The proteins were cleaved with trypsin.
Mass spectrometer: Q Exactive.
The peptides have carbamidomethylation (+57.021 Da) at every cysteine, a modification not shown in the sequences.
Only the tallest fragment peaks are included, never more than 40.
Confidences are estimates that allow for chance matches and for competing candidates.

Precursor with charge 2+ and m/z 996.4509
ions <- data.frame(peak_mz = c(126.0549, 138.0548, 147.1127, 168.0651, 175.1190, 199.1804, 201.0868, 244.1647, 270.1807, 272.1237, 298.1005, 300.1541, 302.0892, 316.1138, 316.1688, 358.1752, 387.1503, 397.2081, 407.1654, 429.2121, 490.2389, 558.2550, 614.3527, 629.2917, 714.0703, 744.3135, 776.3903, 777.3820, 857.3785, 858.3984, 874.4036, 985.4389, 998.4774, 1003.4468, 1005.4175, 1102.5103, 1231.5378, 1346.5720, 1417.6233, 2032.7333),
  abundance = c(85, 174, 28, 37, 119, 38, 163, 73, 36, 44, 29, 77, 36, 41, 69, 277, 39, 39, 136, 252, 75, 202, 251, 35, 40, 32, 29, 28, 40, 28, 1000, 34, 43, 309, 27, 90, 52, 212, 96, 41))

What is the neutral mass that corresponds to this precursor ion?
It comes to 1990.887 Da, via (m/z − 1.00728) × 2.

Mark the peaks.
175.12 is y1 +R; 490.24 is y3 +WE; 874.40 is y7; 1003.45 is y8 +E; 1102.51 is y9 +V; 1231.54 is y10 +E; 1346.57 is y11 +D; 1417.62 is y12 +A; 857.38 is y7-NH3; 985.44 is y8-H2O; 358.18 is b3-NH3; 429.21 is b4-NH3; 558.26 is b5-NH3; 629.29 is b6-NH3; 744.31 is b7-NH3; 201.09 is internal-AE; 272.12 is internal-AEA; 298.10 is internal-EAD-H2O; 300.15 is internal-VAE; 316.11 is internal-EAD; 387.15 is internal-AEAD

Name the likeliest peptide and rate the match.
{"QFVAEADEVEPGTEWER": 0.99}

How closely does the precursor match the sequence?
Since the calculated m/z is 996.4527, the error works out to -1.8 ppm.

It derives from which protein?
Clathrin light chain (411595, A0A7M7GXN7), residues 155 to 171.

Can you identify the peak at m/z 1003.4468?
That peak, m/z 1003.4468, is y8: the last 8 residues (EPGTEWER), charge 1+.